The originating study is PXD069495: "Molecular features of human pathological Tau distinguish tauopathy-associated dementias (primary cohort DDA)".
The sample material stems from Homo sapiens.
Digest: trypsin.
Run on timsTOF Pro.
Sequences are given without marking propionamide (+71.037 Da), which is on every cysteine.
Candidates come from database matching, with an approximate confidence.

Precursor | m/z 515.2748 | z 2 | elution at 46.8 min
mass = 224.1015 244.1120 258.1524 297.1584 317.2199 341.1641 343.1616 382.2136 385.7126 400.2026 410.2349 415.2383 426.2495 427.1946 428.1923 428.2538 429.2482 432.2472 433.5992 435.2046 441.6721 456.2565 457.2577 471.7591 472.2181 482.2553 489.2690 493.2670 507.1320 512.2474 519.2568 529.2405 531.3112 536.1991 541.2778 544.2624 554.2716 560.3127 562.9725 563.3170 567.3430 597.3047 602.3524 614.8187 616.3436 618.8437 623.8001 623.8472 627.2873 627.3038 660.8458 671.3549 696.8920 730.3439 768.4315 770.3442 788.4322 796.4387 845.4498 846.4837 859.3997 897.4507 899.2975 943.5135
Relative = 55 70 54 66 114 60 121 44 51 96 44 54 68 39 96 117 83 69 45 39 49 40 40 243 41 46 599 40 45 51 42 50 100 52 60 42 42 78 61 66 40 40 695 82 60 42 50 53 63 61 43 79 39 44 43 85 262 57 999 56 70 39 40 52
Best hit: SPGWIGDGIK
Assignment confidence: high, 99%
Precursor mass error: +5.8 ppm | Bond coverage: 8 of 9 | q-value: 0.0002 | Protein's organism: Homo sapiens
Fragment matches: b(3)-H2O (224.10) | y(3) (317.22) | internal PGW (341.16) | internal IGDG (343.16) | y(7)-H2O^2+ (385.71) | b(4) (428.19) | y(4) (432.25) | y(9)^2+ (471.76) | internal WIGD (472.22) | y(5) (489.27) | b(5) (541.28) | y(6) (602.35) | b(8) (770.34) | y(7) (788.43) | y(8) (845.45)